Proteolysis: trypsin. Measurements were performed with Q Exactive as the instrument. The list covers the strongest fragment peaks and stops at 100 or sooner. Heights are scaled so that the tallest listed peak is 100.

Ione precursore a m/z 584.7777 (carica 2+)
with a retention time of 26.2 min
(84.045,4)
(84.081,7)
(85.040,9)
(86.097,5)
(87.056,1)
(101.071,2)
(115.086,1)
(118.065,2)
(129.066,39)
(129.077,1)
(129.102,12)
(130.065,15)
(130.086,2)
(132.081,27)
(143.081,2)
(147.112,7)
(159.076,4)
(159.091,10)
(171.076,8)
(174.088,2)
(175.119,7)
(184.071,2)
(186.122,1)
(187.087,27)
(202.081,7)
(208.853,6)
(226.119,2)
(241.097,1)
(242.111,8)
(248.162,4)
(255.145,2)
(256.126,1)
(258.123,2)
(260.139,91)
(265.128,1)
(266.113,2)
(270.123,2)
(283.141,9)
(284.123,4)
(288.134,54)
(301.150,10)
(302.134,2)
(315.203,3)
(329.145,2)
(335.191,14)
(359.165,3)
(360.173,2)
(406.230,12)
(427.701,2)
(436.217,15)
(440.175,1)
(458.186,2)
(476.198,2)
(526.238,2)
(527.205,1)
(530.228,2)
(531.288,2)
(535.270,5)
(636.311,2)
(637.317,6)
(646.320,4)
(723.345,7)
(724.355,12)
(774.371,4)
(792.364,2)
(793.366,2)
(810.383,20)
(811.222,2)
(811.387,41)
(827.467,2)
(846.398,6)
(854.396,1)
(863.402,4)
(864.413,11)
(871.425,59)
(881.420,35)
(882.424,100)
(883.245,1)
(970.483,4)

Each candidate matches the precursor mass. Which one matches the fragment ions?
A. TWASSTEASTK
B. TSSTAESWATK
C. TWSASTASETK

The peptide is TWASSTEASTK (A). Matched b and y ions stand at 11 for A, 2 for B and 8 for C.

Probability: 0.99
Fragment assignments:
mz,ion
84.045,immonium E-H2O
84.081,immonium K-NH3
129.102,y1-H2O
130.086,y1-NH3
147.112,y1
159.091,immonium W
248.162,y2
260.139,a2
270.123,b2-H2O
284.123,TEA-H2O internal
288.134,b2
302.134,TEA internal
335.191,y3
359.165,b3
406.230,y4
535.270,y5
636.311,y6
723.345,y7
792.364,y8-H2O
793.366,y8-NH3
810.383,y8
863.402,y9-H2O
881.420,y9